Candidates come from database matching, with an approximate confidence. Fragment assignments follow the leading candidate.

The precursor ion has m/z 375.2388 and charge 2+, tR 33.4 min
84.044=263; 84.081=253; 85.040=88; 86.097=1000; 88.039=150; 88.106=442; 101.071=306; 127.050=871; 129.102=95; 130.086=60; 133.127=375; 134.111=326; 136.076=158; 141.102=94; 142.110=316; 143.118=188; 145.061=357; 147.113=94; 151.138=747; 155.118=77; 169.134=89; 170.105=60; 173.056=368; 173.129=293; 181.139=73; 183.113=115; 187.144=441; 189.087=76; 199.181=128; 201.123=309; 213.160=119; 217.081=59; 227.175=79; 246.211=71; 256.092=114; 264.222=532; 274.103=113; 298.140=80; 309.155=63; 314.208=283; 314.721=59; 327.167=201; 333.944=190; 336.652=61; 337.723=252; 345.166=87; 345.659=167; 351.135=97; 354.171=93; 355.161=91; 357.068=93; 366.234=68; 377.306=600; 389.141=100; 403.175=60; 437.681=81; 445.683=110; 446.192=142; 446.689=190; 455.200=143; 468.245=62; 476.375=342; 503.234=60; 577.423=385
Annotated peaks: y_1 +K(+4) at 151.138; y_2 +L at 264.222; y_3 +L at 377.306; y_4 +V at 476.375; y_5 +T at 577.423; b_2 +GD at 173.056; b_3 +T at 274.103; y_1-H2O at 133.127; y_1-NH3 at 134.111; y_2-H2O at 246.211; y_6-H2O++ at 337.723; b_3-H2O at 256.092; b_4-H2O at 355.161; b_5-H2O at 468.245; a_2 at 145.061; precursor-H2O++ at 366.234; TVL internal at 314.208; Imm-L/I at 86.097; Imm-D at 88.039
Proposed sequence: GDTVLLK(+4)
Confidence: 0.99
Modifications: a SILAC label on K7
Elemental formula: C33H56[2H]4N8O11
Explained intensity: 46%
Cleavages seen: 5 of 6
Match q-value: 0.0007
Neutral mass: 748.463 Da
Residues the ladder does not order: G1-D2

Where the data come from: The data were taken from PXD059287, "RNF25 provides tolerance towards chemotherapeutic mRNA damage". Taxon: Homo sapiens. Sample details: strain: HAP1; material: cells; dose: 5 µM; time: 4 hours; extract: diGly (ubiquitin remnant) peptide enrichment. Digested with trypsin. MS2 spectra: HCD, acquired on Q Exactive Plus.